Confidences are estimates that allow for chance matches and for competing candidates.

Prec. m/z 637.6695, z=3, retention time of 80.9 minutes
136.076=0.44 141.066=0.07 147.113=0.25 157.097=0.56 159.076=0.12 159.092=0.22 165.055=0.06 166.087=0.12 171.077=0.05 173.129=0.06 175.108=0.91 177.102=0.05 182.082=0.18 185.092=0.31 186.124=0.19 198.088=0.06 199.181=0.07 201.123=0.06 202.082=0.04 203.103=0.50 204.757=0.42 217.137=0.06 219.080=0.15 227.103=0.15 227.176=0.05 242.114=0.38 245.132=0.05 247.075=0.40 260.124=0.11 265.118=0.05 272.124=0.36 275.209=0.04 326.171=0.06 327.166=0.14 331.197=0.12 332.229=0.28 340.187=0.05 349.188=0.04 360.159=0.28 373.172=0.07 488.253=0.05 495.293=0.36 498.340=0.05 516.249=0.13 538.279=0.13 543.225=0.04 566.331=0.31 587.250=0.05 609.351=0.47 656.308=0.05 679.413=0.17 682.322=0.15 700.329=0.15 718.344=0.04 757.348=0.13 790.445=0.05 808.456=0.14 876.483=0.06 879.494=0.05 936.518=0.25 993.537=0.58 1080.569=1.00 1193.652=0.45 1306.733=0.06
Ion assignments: 147.113 y1, 275.209 y2, 332.229 y3, 495.293 y4, 566.331 y5, 679.413 y6, 808.456 y7, 879.494 y8, 936.518 y9, 993.537 y10, 1080.569 y11, 1193.652 y12, 1306.733 y13, 203.103 b2, 260.124 b3, 718.344 b7, 790.445 y7-H2O, 185.092 b2-H2O, 242.114 b3-H2O, 587.250 b6-H2O, 700.329 b7-H2O, 175.108 a2, 141.066 internal-TG-H2O, 157.097 internal-GV, 159.076 internal-TG, 173.129 internal-LS-CO, 186.124 internal-GK, 199.181 internal-LL-CO, 201.123 internal-LS, 202.082 internal-SGG, 217.137 internal-ML-CO, 219.080 internal-DM-CO, 227.176 internal-LL, 245.132 internal-ML, 247.075 internal-DM, 272.124 internal-GVD, 349.188 internal-YGK, 360.159 internal-DML, 373.172 internal-TGVD, 136.076 Y immonium
Putative peptide: TTGVDMLLSGGAELAYGKK, probability 99%
Mods: none; Mass error: +2.5 ppm; Matched intensity: 76%; Backbone bonds with an ion: 15 of 18; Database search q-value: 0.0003; Specificity: one end was not made by the enzyme

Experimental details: Protease used: trypsin. The instrument used was Q Exactive.